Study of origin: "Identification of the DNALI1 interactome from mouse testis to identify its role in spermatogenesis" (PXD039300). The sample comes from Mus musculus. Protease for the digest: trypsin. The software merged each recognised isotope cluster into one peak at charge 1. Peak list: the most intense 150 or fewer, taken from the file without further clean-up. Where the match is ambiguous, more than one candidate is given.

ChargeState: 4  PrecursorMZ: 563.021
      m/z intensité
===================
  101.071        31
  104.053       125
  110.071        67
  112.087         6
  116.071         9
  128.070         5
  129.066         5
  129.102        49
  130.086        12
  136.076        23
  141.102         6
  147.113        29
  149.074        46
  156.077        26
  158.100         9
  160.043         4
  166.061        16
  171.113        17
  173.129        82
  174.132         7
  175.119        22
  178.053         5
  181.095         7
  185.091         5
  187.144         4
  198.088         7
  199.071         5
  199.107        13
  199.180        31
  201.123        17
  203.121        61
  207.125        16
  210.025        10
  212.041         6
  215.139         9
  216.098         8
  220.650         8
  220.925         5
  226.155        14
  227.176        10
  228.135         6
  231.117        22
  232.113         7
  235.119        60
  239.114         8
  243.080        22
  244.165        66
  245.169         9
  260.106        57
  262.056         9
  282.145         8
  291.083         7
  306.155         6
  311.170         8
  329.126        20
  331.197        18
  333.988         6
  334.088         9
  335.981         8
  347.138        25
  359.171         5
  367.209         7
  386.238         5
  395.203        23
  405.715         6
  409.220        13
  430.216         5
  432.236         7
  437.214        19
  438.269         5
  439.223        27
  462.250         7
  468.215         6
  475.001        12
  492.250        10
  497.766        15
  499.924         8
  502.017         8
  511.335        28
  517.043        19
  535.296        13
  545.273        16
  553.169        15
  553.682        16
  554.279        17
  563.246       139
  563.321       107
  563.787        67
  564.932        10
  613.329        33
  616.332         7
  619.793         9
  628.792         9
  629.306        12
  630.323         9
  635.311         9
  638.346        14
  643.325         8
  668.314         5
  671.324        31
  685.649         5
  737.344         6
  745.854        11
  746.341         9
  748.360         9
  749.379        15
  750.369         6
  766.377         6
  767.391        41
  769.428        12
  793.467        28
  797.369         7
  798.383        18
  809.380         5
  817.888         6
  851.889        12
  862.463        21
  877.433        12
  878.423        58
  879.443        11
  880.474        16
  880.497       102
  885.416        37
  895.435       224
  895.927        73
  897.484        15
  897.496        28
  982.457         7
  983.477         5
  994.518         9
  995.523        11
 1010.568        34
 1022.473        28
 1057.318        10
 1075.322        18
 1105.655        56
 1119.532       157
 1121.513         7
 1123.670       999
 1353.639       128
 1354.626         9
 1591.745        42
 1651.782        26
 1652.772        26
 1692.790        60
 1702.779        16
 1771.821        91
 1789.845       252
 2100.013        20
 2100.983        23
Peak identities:
- y1, 156.077
- y4, 468.215
- y7, 798.383
- y8, 885.416
- y9, 1022.473
- y10, 1119.532
- y11^2, 628.792
- y12, 1353.639
- y13^2, 745.854
- y14, 1591.745
- y15, 1692.790
- y15^3, 564.932
- y16, 1789.845
- y16^2, 895.435
- b2, 260.106
- b3, 347.138
- y11-H2O^2, 619.793
- y12-H2O^2, 668.314
- y13-NH3^2, 737.344
- y16-H2O, 1771.821
- y19-H2O, 2100.013
- y19-NH3, 2100.983
- b2-NH3, 243.080
- b3-H2O, 329.126
- b8-H2O, 878.423
- a2, 232.113
- PTTH internal, 437.214
- PTTHPH internal, 671.324
- imm Q, 101.071
- imm M, 104.053
- imm H, 110.071
- imm R-NH3, 112.087
Top candidate: MQSLPTTHPHPHSSSRPQSH
Confidence: very strong, 99%
Mods: none
Molecular formula: C94H145N33O30S
Calculated monoisotopic mass: 2248.0556 Da
Matched intensity: 34%
Protein: Nuclear transition protein 2 (Tnp2, P11378)
Location: 5-24
Taxon: Mus musculus
Cleavage: one end was not made by the enzyme